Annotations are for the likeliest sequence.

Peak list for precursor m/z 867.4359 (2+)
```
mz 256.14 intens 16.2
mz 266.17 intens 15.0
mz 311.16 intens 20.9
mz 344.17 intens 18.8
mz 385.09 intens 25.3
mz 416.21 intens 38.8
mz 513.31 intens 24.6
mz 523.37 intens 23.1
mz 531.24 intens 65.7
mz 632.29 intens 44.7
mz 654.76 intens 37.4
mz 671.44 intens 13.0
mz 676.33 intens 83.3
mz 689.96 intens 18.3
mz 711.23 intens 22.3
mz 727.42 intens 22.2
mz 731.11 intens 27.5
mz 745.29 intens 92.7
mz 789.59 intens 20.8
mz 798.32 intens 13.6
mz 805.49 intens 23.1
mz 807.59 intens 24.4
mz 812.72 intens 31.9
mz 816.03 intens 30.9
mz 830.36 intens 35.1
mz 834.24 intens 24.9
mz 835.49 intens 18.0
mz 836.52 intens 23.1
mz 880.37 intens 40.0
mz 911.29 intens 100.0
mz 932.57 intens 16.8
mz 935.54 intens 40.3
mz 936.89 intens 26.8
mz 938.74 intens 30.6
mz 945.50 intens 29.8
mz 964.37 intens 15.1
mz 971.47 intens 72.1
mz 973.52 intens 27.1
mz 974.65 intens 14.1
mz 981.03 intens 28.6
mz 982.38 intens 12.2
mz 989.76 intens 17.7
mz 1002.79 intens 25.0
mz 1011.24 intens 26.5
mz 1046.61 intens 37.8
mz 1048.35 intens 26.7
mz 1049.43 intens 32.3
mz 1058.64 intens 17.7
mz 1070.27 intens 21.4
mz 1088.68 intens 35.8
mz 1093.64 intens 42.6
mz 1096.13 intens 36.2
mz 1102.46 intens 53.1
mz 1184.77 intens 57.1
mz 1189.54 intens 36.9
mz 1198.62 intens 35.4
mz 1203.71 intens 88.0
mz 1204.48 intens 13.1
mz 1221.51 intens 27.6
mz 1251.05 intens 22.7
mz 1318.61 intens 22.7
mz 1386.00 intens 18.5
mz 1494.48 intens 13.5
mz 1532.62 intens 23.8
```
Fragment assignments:
| m/z | ion |
|---|---|
| 256.14 | b(2) |
| 416.21 | y(4) |
| 513.31 | b(4) |
| 531.24 | y(5) |
| 632.29 | y(6) |
| 676.33 | b(5) |
| 727.42 | y(7)-H2O |
| 745.29 | y(7) |
| 945.50 | y(9) |
| 971.47 | b(8)-H2O |
| 1058.64 | y(10) |
| 1102.46 | b(9) |
| 1203.71 | b(10) |
| 1221.51 | y(11) |
| 1318.61 | b(11) |
Proposed sequence: [Formyl]-NIQEYLSILTDPDGK, 90%
Mods: formylation on the N-terminus
Molecular formula: C76H120N18O28
Monoisotopic mass: 1732.8519 Da
Precursor error: +3.1 ppm
Share of listed intensity explained: 34%
Bond coverage: 8 of 14
Protein's organism: Homo sapiens
Precursor neutral mass: 1732.857 Da
Residues the ladder does not order: N1-I2, Q3-E4, S7-I8, P12-K15

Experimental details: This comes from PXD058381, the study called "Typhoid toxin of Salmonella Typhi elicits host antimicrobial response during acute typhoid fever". Species of origin: Homo sapiens. Sample details: material: blood plasma, immunodepleted of 14 abundant proteins. Proteins were proteolysed with trypsin. Acquisition: CID on LTQ Orbitrap Elite. Expect fragment mass errors of up to 0.5 m/z.